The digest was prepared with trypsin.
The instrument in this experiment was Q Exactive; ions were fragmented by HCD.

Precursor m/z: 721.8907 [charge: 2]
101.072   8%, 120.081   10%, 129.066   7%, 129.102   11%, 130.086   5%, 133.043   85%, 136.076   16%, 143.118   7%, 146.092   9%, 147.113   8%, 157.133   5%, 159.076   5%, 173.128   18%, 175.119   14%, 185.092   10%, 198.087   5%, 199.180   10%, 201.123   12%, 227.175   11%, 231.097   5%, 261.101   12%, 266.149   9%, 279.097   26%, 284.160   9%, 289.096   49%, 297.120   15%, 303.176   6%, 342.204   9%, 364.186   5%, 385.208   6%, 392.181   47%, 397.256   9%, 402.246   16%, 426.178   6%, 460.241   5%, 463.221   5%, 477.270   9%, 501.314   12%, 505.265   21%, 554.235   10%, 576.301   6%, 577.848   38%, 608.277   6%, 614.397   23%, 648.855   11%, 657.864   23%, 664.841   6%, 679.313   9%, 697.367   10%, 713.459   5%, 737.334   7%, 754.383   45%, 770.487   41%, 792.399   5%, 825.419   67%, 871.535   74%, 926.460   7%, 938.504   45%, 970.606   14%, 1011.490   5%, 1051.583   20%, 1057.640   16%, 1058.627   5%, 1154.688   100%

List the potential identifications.
YDILLAGGQDHLK (90%)

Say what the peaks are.
* 101.072 = imm Q
* 129.102 = y1-H2O+
* 130.086 = y1-NH3+
* 136.076 = imm Y
* 147.113 = y1+
* 279.097 = b2+
* 342.204 = internal DIL
* 364.186 = a3+
* 392.181 = b3+
* 397.256 = y3+
* 477.270 = a4+
* 505.265 = b4+
* 697.367 = y6+
* 754.383 = y7+
* 825.419 = y8+
* 938.504 = y9+
* 1051.583 = y10+

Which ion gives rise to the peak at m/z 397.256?
For m/z 397.256, the assignment is y3+: the last 3 residues (HLK), charge 1+.

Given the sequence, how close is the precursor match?
Calc. m/z 721.8855, error +7.1 ppm.

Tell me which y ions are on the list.
y1, y3, y6, y7, y8, y9 and y10.